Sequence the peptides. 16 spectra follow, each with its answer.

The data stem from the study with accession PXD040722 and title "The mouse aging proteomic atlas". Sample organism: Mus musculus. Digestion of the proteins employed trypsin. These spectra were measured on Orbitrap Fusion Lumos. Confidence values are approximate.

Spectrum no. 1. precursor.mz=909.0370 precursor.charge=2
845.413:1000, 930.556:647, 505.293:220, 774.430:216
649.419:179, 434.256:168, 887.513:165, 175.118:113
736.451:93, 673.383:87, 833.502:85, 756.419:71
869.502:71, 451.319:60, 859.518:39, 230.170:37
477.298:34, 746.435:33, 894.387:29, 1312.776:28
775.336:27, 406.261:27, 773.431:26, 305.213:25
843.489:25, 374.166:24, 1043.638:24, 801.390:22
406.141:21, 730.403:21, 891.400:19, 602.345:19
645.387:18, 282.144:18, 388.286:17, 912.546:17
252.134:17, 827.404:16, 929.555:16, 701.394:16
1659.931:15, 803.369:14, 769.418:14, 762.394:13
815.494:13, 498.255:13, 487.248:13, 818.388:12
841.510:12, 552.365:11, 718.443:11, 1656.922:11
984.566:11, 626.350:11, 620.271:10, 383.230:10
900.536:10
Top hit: (tmtpro)-EAPATLPPSPTK(tmtpro)
Confidence: 99%
Next best: -
Modifications: a TMTpro tag on the N-terminus and a TMTpro tag on K12
Chemical formula: C70[13C]14H139N15[15N]4O24
Monoisotopic mass: 1816.0591 Da
Fragment assignments:
internal PPS	282.144
intact tag	305.213
internal PATL	383.230
a1	406.261
b1	434.256
y1	451.319
a2	477.298
b2	505.293
y2	552.365
b3	602.345
a4	645.387
y3	649.419
b4	673.383
y4-H2O	718.443
y4	736.451
a5	746.435
b5-H2O	756.419
b5	774.430
y5-H2O	815.494
y5	833.502
a6	859.518
b6-H2O	869.502
b6	887.513
y6-H2O	912.546
y6	930.556
b7	984.566
y7	1043.638
y10	1312.776

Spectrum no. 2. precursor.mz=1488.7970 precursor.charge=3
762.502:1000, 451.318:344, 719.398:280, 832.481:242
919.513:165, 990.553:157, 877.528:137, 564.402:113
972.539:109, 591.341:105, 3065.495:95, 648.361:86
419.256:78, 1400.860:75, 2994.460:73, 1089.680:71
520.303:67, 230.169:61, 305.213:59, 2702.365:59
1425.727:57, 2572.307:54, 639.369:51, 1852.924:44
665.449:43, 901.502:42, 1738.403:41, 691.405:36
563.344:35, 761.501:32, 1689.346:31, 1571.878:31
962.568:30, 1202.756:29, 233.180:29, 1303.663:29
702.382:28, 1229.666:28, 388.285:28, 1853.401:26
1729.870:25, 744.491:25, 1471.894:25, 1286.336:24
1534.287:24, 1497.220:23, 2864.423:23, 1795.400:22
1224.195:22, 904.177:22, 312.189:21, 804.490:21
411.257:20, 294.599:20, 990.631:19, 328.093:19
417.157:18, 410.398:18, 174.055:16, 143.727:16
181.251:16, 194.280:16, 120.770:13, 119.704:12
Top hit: [+304.2071]-NTAGAISAPSESTGTIIC[+45.9877]K[+304.2071]DEYEAPTIVLDPTIK[+304.2071]
Confidence: 90%
Next best: -
Fragment assignments:
intact tag	305.213
internal PTI	312.189
internal PTIV	411.257
b1	419.256
y1	451.318
b2	520.303
a3	563.344
y2	564.402
b3	591.341
internal PTIVLD	639.369
b4	648.361
y3	665.449
a5	691.405
b5	719.398
y4-H2O	744.491
y4	762.502
a6	804.490
b6	832.481
y5	877.528
b7-H2O	901.502
b7	919.513
b8-H2O	972.539
b8	990.553
y7	1089.680
y8	1202.756
y10	1400.860
y11	1471.894
b20	2572.307
b22	2864.423

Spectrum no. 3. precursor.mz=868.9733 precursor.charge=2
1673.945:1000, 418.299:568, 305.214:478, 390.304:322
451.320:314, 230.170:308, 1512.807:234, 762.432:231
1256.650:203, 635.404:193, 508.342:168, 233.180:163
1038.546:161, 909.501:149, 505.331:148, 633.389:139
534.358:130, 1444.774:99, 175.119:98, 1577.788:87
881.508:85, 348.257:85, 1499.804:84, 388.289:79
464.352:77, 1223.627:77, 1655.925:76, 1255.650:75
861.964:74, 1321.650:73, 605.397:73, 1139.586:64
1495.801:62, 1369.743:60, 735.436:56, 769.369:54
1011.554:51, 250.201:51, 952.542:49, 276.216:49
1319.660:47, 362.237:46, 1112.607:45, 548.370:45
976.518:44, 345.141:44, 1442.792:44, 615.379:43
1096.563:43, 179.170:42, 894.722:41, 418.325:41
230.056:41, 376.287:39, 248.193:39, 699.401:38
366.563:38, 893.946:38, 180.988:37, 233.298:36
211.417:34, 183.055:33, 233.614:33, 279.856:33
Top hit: (tmtpro)-ISQEFETM(ox)K(tmtpro)
Confidence: 99%
Next best: -
Modifications: a TMTpro tag on the N-terminus, oxidation on M8 and a TMTpro tag on K9
Chemical formula: C64[13C]14H127N13[15N]4O24S
Monoisotopic mass: 1735.9312 Da
Fragment assignments:
intact tag	305.214
internal SQE	345.141
a1	390.304
b1	418.299
y1	451.320
b2	505.331
y2-CH4SO	534.358
a3	605.397
b3-H2O	615.379
b3	633.389
y3-CH4SO	635.404
y3	699.401
b4	762.432
a5	881.508
b5	909.501
b6	1038.546
b7	1139.586
y8-CH4SO	1255.650

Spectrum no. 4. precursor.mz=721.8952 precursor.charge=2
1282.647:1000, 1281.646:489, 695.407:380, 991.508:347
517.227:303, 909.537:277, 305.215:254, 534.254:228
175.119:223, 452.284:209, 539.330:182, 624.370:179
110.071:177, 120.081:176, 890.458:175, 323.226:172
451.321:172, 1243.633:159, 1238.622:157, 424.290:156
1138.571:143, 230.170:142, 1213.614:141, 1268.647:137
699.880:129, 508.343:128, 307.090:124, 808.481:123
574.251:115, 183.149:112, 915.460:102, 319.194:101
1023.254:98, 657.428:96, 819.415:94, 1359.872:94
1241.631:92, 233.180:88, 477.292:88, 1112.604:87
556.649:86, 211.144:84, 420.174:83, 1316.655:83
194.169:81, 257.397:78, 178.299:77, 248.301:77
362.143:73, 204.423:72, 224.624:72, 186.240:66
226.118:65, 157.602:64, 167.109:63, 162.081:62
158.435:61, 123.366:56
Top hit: [+304.2071]-FTAALTPLC[+45.9877]R
Confidence: 90%
Next best: -
Fragment assignments:
Imm-F	120.081
y1	175.119
intact tag	305.215
y2-NH3	307.090
y3-NH3	420.174
a1	424.290
b1	452.284
y4-NH3	517.227
y4	534.254
b3	624.370
b4	695.407
b5	808.481
y7	819.415
y8	890.458
b6	909.537
y9	991.508

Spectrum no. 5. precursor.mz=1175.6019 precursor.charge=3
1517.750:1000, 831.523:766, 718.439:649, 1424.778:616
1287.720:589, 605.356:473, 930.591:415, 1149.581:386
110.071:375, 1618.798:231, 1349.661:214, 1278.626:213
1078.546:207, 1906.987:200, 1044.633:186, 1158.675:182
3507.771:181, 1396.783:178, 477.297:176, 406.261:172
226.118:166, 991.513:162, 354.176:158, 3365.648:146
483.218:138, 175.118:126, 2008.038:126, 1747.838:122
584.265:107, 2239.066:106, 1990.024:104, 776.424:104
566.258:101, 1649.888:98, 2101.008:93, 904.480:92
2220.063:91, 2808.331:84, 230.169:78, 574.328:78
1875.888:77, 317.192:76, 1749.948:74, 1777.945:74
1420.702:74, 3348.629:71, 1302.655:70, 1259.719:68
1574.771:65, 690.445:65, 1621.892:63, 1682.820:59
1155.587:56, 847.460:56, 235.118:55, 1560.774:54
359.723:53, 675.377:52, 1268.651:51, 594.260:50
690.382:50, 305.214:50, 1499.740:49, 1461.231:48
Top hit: (tmtpro)-TAQIIVNNEHPQQETPAAEASSGATTGTVAAR
Confidence: 99%
Next best: -
Modifications: a TMTpro tag on the N-terminus
Chemical formula: C141[13C]7H243N43[15N]2O54
Monoisotopic mass: 3523.7828 Da
Fragment assignments:
Imm-H	110.071
y1	175.118
internal PQ	226.118
internal HP	235.118
intact tag	305.214
y3	317.192
internal PQQ	354.176
b1	406.261
b2	477.297
internal PQQE	483.218
y6	574.328
internal PQQET	584.265
b3	605.356
y7	675.377
a4	690.445
b4	718.439
y8	776.424
b5	831.523
y9	847.460
y10	904.480
b6	930.591
y11	991.513
b7	1044.633
y12	1078.546
y13	1149.581
b8	1158.675
a9	1259.719
y14	1278.626
b9	1287.720
y15	1349.661
a10	1396.783
y16	1420.702
b10	1424.778
y17-H2O	1499.740
y17	1517.750
y18	1618.798
a12	1621.892
b12	1649.888
y19	1747.838
a13	1749.948
b13	1777.945
y20	1875.888
b14	1906.987
b15-H2O	1990.024
b15	2008.038
y22	2101.008
y23-H2O	2220.063

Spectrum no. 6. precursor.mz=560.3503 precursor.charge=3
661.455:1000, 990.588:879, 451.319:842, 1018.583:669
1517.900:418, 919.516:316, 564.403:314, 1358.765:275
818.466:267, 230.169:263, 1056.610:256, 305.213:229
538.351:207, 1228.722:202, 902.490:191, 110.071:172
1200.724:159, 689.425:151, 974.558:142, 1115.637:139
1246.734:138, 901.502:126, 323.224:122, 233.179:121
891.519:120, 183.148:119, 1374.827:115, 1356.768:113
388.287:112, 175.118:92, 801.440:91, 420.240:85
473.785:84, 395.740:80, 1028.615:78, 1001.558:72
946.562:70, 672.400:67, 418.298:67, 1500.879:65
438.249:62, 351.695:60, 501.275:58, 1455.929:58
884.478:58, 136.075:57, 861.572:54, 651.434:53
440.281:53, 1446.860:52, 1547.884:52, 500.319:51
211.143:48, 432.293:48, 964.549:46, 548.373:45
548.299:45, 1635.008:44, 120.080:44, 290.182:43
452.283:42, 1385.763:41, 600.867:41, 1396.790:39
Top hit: (tmtpro)-LRDETVPLK(tmtpro)
Confidence: 99%
Next best: -
Modifications: a TMTpro tag on the N-terminus and a TMTpro tag on K9
Chemical formula: C63[13C]14H133N15[15N]4O21
Monoisotopic mass: 1678.0275 Da
Fragment assignments:
internal PL-CO	183.148
internal PL	211.143
intact tag	305.213
b1	418.298
y1	451.319
y2	564.403
y3	661.455
b3-NH3	672.400
b3	689.425
b4-NH3	801.440
b4	818.466
y5	861.572
a5	891.519
b5-H2O	901.502
b5-NH3	902.490
b5	919.516
a6	990.588
b6-NH3	1001.558
b6	1018.583
b7	1115.637
a8	1200.724
b8	1228.722

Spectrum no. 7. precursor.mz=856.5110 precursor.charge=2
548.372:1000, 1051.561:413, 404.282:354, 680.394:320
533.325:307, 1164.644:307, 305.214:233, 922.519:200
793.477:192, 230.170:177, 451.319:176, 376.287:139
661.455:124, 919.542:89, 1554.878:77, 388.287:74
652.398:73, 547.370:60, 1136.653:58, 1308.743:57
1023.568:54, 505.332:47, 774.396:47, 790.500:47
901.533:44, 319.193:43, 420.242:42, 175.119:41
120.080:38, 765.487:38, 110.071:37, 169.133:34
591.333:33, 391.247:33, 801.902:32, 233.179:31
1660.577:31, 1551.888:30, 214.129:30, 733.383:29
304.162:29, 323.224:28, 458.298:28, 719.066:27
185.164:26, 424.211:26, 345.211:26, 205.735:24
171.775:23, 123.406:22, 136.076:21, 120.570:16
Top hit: (tmtpro)-VEFIEELPK(tmtpro)
Confidence: 99%
Next best: -
Modifications: a TMTpro tag on the N-terminus and a TMTpro tag on K9
Chemical formula: C68[13C]14H132N12[15N]4O22
Monoisotopic mass: 1711.0053 Da
Fragment assignments:
Imm-F	120.080
intact tag	305.214
a1	376.287
b1	404.282
y1	451.319
a2	505.332
b2	533.325
y2	548.372
a3	652.398
y3	661.455
b3	680.394
a4	765.487
y4	790.500
b4	793.477
y5-H2O	901.533
y5	919.542
b5	922.519
a6	1023.568
b6	1051.561
a7	1136.653
b7	1164.644
y8	1308.743

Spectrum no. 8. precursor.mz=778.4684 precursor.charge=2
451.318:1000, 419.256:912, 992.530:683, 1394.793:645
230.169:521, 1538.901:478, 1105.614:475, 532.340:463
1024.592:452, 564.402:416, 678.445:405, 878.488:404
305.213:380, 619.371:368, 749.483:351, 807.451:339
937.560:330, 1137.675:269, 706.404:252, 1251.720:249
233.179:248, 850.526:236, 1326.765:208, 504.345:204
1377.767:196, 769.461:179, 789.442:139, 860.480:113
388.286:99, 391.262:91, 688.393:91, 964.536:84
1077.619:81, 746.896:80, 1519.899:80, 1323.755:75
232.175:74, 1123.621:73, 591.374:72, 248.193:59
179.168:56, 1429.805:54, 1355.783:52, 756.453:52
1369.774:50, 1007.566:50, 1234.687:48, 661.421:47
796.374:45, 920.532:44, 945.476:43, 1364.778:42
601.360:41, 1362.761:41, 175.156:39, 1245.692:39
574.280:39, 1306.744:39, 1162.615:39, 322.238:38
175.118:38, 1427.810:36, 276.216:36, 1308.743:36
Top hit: (tmtpro)-NLSSTANLK(tmtpro)
Confidence: 99%
Next best: -
Modifications: a TMTpro tag on the N-terminus and a TMTpro tag on K9
Chemical formula: C55[13C]14H120N14[15N]4O21
Monoisotopic mass: 1554.9227 Da
Fragment assignments:
intact tag	305.213
a1	391.262
b1	419.256
y1	451.318
a2	504.345
b2	532.340
y2	564.402
a3	591.374
b3-H2O	601.360
b3	619.371
y3-NH3	661.421
y3	678.445
b4-H2O	688.393
b4	706.404
y4	749.483
p-H2O++	769.461
b5-H2O	789.442
b5	807.451
y5	850.526
b6-H2O	860.480
b6	878.488
y6-NH3	920.532
y6	937.560
a7	964.536
b7	992.530
y7-NH3	1007.566
y7	1024.592
a8	1077.619
b8	1105.614
y8	1137.675

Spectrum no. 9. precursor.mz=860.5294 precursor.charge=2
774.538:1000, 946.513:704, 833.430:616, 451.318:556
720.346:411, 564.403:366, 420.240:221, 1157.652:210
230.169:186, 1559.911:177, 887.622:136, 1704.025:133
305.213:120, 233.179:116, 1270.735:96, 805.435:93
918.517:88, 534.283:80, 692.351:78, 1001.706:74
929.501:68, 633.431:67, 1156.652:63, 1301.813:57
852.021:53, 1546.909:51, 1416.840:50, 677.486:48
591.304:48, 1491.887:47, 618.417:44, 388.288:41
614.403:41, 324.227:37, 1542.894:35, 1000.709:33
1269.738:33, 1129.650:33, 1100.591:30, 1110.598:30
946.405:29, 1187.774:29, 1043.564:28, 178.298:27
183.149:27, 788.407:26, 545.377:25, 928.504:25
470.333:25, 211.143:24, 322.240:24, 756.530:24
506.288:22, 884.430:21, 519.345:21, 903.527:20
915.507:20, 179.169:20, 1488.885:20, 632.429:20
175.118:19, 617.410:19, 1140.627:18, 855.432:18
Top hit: (tmtpro)-DNGELLPILK(tmtpro)
Confidence: 99%
Next best: -
Modifications: a TMTpro tag on the N-terminus and a TMTpro tag on K10
Chemical formula: C66[13C]14H136N14[15N]4O22
Monoisotopic mass: 1719.0428 Da
Fragment assignments:
internal LP-CO	183.149
internal LP	211.143
intact tag	305.213
internal LLP	324.227
b1	420.240
y1	451.318
a2	506.288
b2	534.283
y2	564.403
b3	591.304
y3	677.486
a4	692.351
b4	720.346
y4-H2O	756.530
y4	774.538
a5	805.435
b5	833.430
p-NH3++	852.021
y5	887.622
a6	918.517
b6-H2O	928.504
b6	946.513
y6	1000.709
b7	1043.564
b8	1156.652
b9	1269.738

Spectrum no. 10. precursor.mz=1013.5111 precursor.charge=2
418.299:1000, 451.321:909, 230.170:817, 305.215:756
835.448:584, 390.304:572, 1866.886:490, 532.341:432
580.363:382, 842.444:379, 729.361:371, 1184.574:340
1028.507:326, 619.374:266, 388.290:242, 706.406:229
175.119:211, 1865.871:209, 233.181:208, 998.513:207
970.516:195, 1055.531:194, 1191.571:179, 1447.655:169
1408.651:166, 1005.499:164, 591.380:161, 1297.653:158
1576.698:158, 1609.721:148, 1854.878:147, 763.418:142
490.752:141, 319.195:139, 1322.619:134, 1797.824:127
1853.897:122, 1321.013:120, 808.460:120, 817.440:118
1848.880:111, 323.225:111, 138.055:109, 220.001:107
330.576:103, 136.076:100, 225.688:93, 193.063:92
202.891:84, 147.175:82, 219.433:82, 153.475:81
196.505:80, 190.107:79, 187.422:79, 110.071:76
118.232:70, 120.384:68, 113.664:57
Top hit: [+304.2071]-LNSSEYGELC[+45.9877]EK[+304.2071]
Confidence: 90%
Next best: -
Fragment assignments:
Imm-Y	136.076
intact tag	305.215
a1	390.304
b1	418.299
y1	451.321
b2	532.341
y2	580.363
a3	591.380
b3	619.374
b4	706.406
y3	729.361
b5-H2O	817.440
b5	835.448
y4	842.444
a6	970.516
b6	998.513
y6	1028.507
b7	1055.531
b8	1184.574
y7	1191.571
b9	1297.653

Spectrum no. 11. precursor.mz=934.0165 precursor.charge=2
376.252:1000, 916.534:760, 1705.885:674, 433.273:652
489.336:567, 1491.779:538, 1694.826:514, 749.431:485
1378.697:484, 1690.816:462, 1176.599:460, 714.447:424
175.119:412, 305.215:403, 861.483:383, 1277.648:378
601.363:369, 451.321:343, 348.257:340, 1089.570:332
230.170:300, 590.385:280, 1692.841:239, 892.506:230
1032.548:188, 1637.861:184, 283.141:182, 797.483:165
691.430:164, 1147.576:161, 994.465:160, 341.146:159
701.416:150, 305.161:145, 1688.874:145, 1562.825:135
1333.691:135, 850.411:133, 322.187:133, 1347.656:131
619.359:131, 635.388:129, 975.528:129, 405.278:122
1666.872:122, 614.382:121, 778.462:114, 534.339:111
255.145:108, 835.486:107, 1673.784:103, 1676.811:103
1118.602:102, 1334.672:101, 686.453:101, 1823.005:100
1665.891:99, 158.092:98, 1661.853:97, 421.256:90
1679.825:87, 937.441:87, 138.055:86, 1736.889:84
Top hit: (tmtpro)-ALTTSGGPENTLVFR
Confidence: 99%
Next best: -
Modifications: a TMTpro tag on the N-terminus
Chemical formula: C76[13C]7H136N20[15N]2O26
Monoisotopic mass: 1866.0172 Da
Fragment assignments:
y1-NH3	158.092
y1	175.119
y2-NH3	305.161
intact tag	305.215
y2	322.187
internal PEN	341.146
a1	348.257
b1	376.252
y3	421.256
b2	489.336
y4	534.339
b3	590.385
y5	635.388
b4	691.430
y6	749.431
b5	778.462
b6	835.486
b7	892.506
y8	975.528
y9	1032.548
y10	1089.570
b9	1118.602
y11	1176.599
y12	1277.648
b11	1333.691
y13	1378.697
y14	1491.779

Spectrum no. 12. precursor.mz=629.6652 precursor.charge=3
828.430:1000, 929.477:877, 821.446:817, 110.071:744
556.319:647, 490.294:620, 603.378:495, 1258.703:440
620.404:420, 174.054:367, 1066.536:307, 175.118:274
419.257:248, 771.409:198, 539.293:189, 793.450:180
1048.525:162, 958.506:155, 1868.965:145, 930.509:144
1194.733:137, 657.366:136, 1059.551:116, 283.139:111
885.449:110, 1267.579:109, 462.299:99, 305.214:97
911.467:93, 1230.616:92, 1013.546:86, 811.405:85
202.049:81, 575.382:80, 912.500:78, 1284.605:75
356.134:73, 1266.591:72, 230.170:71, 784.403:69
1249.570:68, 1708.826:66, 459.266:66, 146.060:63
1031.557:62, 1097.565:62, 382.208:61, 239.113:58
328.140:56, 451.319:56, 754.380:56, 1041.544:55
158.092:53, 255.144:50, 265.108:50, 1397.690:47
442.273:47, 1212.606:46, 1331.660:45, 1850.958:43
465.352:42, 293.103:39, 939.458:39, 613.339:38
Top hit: (tmtpro)-NALWHTGNTEGQVR
Confidence: 90%
Next best: -
Modifications: a TMTpro tag on the N-terminus
Chemical formula: C75[13C]7H128N24[15N]2O25
Monoisotopic mass: 1885.9719 Da
Fragment assignments:
Imm-H	110.071
y1-NH3	158.092
y1	175.118
intact tag	305.214
b1	419.257
y4	459.266
a2	462.299
b2	490.294
a3	575.382
b3	603.378
y11-H2O	1266.591
y11-NH3	1267.579
y11	1284.605
y12	1397.690

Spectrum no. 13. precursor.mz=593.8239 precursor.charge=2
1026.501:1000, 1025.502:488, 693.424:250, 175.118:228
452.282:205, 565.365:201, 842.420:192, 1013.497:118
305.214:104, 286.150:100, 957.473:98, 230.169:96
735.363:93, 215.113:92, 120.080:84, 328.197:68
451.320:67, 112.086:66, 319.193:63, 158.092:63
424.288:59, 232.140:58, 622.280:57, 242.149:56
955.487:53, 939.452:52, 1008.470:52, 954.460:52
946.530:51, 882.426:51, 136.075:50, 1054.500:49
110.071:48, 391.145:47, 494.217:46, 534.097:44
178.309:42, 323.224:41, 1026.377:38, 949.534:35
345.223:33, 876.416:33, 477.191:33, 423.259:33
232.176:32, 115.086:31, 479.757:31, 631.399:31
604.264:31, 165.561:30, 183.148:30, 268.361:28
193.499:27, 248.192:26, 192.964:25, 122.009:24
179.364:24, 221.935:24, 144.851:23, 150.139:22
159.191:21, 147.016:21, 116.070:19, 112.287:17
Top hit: [+304.2071]-FLQC[+45.9877]LGR
Confidence: 90%
Next best: -
Fragment assignments:
Imm-R-NH3	112.086
Imm-F	120.080
y1-NH3	158.092
y1	175.118
y2-NH3	215.113
y2	232.140
intact tag	305.214
y3-NH3	328.197
y3	345.223
internal LQC[+45.9877]	391.145
a1	424.288
b1	452.282
y4-NH3	477.191
y4	494.217
b2	565.365
y5	622.280
b3	693.424
y6	735.363
b4	842.420

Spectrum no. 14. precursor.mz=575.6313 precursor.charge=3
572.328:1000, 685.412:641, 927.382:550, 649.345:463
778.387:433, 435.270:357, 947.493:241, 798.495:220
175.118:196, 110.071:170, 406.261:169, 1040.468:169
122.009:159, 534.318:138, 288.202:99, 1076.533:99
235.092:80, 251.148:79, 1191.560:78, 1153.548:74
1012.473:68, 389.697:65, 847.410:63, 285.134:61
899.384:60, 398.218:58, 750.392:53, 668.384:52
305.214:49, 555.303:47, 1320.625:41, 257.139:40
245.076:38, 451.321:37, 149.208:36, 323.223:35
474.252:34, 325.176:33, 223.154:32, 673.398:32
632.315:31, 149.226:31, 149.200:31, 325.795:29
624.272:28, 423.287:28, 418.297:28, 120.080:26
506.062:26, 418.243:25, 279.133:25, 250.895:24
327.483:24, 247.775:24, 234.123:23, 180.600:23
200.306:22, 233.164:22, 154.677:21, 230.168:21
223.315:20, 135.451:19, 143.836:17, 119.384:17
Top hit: [+304.2071]-TQDEC[+45.9877]ILHFLR
Confidence: 90%
Next best: -
Fragment assignments:
Imm-H	110.071
Imm-F	120.080
y1	175.118
internal LH-CO	223.154
internal DE	245.076
internal LH	251.148
internal HF-CO	257.139
internal HF	285.134
y2	288.202
intact tag	305.214
internal LHF	398.218
b1	406.261
y3-NH3	418.243
y3	435.270
y7++	474.252
b2	534.318
y4-NH3	555.303
y4	572.328
b3-NH3	632.315
b3	649.345
y5-NH3	668.384
y5	685.412
a4	750.392
b4	778.387
y6	798.495
a5	899.384
b5	927.382
y7	947.493
a6	1012.473
b6	1040.468
y8	1076.533
b7	1153.548
y9	1191.560

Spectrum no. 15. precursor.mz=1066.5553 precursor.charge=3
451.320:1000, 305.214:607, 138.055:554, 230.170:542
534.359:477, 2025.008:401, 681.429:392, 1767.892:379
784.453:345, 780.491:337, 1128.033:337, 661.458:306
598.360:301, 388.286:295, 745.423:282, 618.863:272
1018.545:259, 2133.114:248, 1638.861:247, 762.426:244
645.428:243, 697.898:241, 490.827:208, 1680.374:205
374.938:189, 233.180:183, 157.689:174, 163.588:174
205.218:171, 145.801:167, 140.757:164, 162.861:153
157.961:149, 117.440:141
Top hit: (tmtpro)-K(tmtpro)QQNESAEDEQELSEVFM(ox)K(tmtpro)
Confidence: 99%
Next best: -
Modifications: a TMTpro tag on the N-terminus, a TMTpro tag on K1, oxidation on M18 and a TMTpro tag on K19
Chemical formula: C118[13C]21H224N28[15N]6O48S
Monoisotopic mass: 3196.6380 Da
Fragment assignments:
intact tag	305.214
y1	451.320
y2-CH4SO	534.359
y2	598.360
b5++	618.863
y3-CH4SO	681.429
b7++	697.898
y3	745.423
b8++	762.426
y4-CH4SO	780.491
b9	1638.861
b10	1767.892
b12	2025.008

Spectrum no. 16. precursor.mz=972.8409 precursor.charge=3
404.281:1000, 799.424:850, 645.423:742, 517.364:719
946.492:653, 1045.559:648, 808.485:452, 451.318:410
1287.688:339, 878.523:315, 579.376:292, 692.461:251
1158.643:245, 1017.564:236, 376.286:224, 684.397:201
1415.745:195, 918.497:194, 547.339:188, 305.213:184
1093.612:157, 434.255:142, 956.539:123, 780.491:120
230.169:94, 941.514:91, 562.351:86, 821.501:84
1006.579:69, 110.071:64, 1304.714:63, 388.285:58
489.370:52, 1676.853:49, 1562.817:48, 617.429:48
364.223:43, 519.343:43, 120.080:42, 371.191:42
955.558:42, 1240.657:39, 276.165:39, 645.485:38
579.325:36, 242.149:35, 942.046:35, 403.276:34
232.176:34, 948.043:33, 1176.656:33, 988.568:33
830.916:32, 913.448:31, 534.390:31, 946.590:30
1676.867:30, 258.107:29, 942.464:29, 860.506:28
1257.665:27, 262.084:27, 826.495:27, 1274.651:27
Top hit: (tmtpro)-EIHDFVLEQFNM(ox)SQGELQK(tmtpro)
Confidence: 99%
Next best: -
Modifications: a TMTpro tag on the N-terminus, oxidation on M12 and a TMTpro tag on K19
Chemical formula: C117[13C]14H204N28[15N]4O40S
Monoisotopic mass: 2915.4984 Da
Fragment assignments:
Imm-H	110.071
Imm-F	120.080
internal LQ	242.149
internal EQ	258.107
internal NM(ox)	262.084
intact tag	305.213
internal LEQ	371.191
b1	434.255
y1	451.318
a2	519.343
b2	547.339
y2-NH3	562.351
y2	579.376
b3	684.397
y3	692.461
b4	799.424
y4	821.501
y5-H2O	860.506
y5	878.523
a5	918.497
b5	946.492
y6-H2O	988.568
y6	1006.579
a6	1017.564
b6	1045.559
y7	1093.612
b7	1158.643
y8-CH4SO	1176.656
y8	1240.657
b8	1287.688
b9	1415.745
b10	1562.817
b11	1676.867